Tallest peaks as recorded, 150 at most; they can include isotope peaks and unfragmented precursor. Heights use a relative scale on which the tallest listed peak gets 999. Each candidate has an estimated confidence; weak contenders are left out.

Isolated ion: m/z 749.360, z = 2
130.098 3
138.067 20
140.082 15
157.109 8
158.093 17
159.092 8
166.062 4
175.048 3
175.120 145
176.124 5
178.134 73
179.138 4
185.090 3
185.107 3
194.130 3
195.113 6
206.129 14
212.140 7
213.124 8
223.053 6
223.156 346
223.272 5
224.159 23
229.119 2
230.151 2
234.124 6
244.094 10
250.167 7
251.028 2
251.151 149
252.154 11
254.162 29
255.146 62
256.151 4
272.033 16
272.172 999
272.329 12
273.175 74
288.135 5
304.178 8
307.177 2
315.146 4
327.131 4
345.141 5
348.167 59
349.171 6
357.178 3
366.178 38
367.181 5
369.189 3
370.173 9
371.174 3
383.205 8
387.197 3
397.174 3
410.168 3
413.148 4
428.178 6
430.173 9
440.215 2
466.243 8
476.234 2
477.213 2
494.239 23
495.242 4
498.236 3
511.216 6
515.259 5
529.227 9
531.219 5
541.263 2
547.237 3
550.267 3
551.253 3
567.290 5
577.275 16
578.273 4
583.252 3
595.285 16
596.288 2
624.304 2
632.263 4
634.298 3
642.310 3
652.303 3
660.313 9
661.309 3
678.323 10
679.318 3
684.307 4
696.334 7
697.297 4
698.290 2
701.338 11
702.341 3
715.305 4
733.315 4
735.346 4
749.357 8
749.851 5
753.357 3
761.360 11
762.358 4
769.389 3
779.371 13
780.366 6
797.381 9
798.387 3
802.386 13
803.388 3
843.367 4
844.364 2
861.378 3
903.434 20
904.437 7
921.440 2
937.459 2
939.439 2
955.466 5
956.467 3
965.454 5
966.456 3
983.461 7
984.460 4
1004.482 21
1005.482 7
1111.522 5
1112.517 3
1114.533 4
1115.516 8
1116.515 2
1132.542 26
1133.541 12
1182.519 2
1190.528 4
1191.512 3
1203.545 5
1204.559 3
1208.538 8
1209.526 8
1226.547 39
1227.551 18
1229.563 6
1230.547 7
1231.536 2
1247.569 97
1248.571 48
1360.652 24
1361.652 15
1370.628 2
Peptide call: HIDQTTTWQDPR (high, 99%)
PTMs: none | Molecular formula: C64H96N20O22 | Calculated mass: 1496.7008 Da | Intensity explained: 87% | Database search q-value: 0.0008 | Source protein: Transcriptional coactivator YAP1 (YAP1, P46937) | Residues: 192-203 | Taxon: Homo sapiens | Peptide ends: one end was not made by the enzyme
Fragment assignments:
mz,ion
175.120,y1
272.172,y2
387.197,y3
515.259,y4
701.338,y5
802.386,y6
903.434,y7
1004.482,y8
1132.542,y9
1247.569,y10
1360.652,y11
251.151,b2
366.178,b3
494.239,b4
595.285,b5
696.334,b6
797.381,b7
983.461,b8
1111.522,b9
1226.547,b10
157.109,y1-H2O
158.093,y1-NH3
254.162,y2-H2O
255.146,y2-NH3
369.189,y3-H2O
370.173,y3-NH3
498.236,y4-NH3
684.307,y5-NH3
1114.533,y9-H2O
1115.516,y9-NH3
1229.563,y10-H2O
1230.547,y10-NH3
348.167,b3-H2O
477.213,b4-NH3
577.275,b5-H2O
678.323,b6-H2O
779.371,b7-H2O
965.454,b8-H2O
1208.538,b10-H2O
1209.526,b10-NH3
223.156,a2
466.243,a4
567.290,a5
769.389,a7
955.466,a8
749.357,precursor²⁺
229.119,int. ID
244.094,int. DQ
288.135,int. TW
315.146,int. WQ
327.131,int. DQT-H2O
345.141,int. DQT
357.178,int. IDQ
430.173,int. WQD
531.219,int. TWQD
159.092,immonium W
176.124,y1 isotope
224.159,a2 isotope
252.154,b2 isotope
256.151,y2-NH3 isotope
273.175,y2 isotope
349.171,b3-H2O isotope
367.181,b3 isotope
371.174,y3-NH3 isotope
495.242,b4 isotope
578.273,b5-H2O isotope
596.288,b5 isotope
702.341,y5 isotope
798.387,b7 isotope
803.388,y6 isotope
904.437,y7 isotope
956.467,a8 isotope
966.456,b8-H2O isotope
984.460,b8 isotope
1005.482,y8 isotope
1112.517,b9 isotope
1116.515,y9-NH3 isotope
1133.541,y9 isotope
1227.551,b10 isotope
1248.571,y10 isotope
1361.652,y11 isotope

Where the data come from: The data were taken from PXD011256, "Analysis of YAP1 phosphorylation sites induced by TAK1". Material from Homo sapiens was analysed. Recorded for this sample: strain: HEK293T; material: cells; genotype: Flag-YAP with HA-TAK1 kinase-dead overexpression; extract: anti-Flag immunoprecipitate (YAP). Digest: trypsin. MS/MS on LTQ Orbitrap Elite, fragmentation by HCD.